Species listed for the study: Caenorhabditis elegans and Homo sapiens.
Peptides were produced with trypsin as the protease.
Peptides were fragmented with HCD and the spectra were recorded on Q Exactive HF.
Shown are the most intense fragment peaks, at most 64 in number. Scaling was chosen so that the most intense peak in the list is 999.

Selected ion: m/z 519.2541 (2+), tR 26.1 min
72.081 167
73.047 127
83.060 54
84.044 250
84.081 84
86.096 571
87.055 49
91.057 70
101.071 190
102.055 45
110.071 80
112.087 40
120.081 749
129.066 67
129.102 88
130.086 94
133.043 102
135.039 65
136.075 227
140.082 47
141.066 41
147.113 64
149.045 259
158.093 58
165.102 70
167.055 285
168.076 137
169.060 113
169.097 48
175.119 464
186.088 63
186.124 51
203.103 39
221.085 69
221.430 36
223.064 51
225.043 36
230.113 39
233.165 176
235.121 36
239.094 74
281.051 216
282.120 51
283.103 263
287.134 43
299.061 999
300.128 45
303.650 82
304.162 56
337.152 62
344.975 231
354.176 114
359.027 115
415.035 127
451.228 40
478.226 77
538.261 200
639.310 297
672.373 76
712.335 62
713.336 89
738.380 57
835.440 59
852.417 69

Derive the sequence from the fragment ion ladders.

Precursor m/z 519.2541, charge 2+, neutral mass 1036.494 Da.

y series, read from the C-terminus, beginning at water plus a proton (19.018):
y1 175.119: +156.101 = R
y2 304.162: +129.043 = E
y3 451.228: +147.066 = F
y4 538.261: +87.033 = S
y5 639.310: +101.049 = T
y6 738.380: +99.070 = V
y7 852.417: +114.037 = N
Gap between the last y ion and the whole peptide (MH+): 185.08 = a gap consistent with A + N, or G + Q

The b ladder begins at 1.007 (a proton) and is read from the N-terminus:
b2 186.088: +185.081 = a gap consistent with A + N, or G + Q
b3 300.128: +114.040 = N

Result: [185.081 Da]NVTSFER, incomplete where a mass is shown.

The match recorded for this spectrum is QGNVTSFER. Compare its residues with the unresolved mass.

QG weighs 185.080, for the gap of 185.081.
The peptide's calculated mass is 1036.494 Da.

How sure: 99%
Interpreted peaks:
72.081  immonium V
84.044  immonium E-18
87.055  immonium N
101.071  a1
102.055  immonium E
112.087  immonium R-17
120.081  immonium F
158.093  a2
168.076  b2-18
169.060  b2-17
175.119  y1
186.088  b2
282.120  b3-18
283.103  b3-17
287.134  y2-17
300.128  b3
304.162  y2
451.228  y3
538.261  y4
639.310  y5
738.380  y6
852.417  y7